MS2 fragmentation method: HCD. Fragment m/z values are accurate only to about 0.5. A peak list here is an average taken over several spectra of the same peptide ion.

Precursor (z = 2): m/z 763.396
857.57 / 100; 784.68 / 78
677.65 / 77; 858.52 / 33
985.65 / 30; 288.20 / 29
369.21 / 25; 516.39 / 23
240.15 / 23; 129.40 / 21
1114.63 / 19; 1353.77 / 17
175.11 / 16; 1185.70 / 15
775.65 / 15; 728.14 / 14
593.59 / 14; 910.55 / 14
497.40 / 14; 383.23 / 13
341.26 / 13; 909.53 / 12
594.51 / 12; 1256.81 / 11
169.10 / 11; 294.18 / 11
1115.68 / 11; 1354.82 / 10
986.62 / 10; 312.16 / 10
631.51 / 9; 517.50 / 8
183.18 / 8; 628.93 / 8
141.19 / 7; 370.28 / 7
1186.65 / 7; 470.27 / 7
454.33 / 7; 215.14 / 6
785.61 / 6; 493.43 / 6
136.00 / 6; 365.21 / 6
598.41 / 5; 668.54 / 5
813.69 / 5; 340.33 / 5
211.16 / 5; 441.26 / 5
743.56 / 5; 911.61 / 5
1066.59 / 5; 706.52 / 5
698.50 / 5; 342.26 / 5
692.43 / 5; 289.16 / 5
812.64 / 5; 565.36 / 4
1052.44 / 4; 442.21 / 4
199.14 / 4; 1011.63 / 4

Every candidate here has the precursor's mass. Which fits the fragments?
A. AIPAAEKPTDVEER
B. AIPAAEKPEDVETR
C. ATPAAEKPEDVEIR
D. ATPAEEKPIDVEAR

C: ATPAAEKPEDVEIR. Ion types: b and y; matched: 4 for A, 4 for B, 17 for C and 11 for D.

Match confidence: 99%
Fragment ions: 175.11 y1 +R | 288.20 y2 +I | 516.39 y4 +VE | 631.51 y5 +D | 857.57 y7 +PE | 985.65 y8 +K | 493.43 y8^2+ | 1114.63 y9 +E | 1185.70 y10 +A | 593.59 y10^2+ | 1256.81 y11 +A | 628.93 y11^2+ | 1353.77 y12 +P | 677.65 y12^2+ | 728.14 y13^2+ +T | 341.26 b4 | 743.56 y6-17 | 517.50 y4 isotope | 858.52 y7 isotope | 986.62 y8 isotope | 1115.68 y9 isotope | 1186.65 y10 isotope | 1354.82 y12 isotope